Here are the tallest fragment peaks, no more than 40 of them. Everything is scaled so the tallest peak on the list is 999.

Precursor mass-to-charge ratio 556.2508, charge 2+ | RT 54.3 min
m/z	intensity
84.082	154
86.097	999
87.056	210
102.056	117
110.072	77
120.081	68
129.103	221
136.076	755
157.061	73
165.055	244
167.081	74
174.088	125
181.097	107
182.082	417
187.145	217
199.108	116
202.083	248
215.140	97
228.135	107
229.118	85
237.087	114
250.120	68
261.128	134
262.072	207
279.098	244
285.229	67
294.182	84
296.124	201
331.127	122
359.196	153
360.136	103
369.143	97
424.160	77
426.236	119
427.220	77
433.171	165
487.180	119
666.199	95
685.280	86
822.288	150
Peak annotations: y(1) = 182.082 | y(2) = 296.124 | b(2) = 202.083 | b(3) = 331.127 | y(2)-NH3 = 279.098 | b(5)-H2O = 487.180 | b(7)-H2O = 685.280 | a(1) = 87.056 | a(2) = 174.088 | int PT-H2O = 181.097 | int TL-CO = 187.145 | int PT = 199.108 | int TL = 215.140 | int LN = 228.135 | int PTLN = 426.236 | immonium L/I = 86.097 | immonium E = 102.056 | immonium Y = 136.076
Peptide: NSESSPTLNY
Probability: 90%
Elemental formula: C46H70N12O20 | Theoretical neutral mass: 1110.4829 Da | Intensity explained: 63% | Protein match: Transducin-like enhancer protein 6 (TLE6, Q9H808) | Position in protein: 24-33 | Species: Homo sapiens | Neutral mass: 1110.487 Da | Residues whose order the peaks leave open: N1-S2, S4-L8

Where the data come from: The sample is from Homo sapiens. Sample conditions: extract: MHC class I immunoprecipitated peptides. Take into account that no protease digestion was applied to these peptides. Instrument: orbitrap.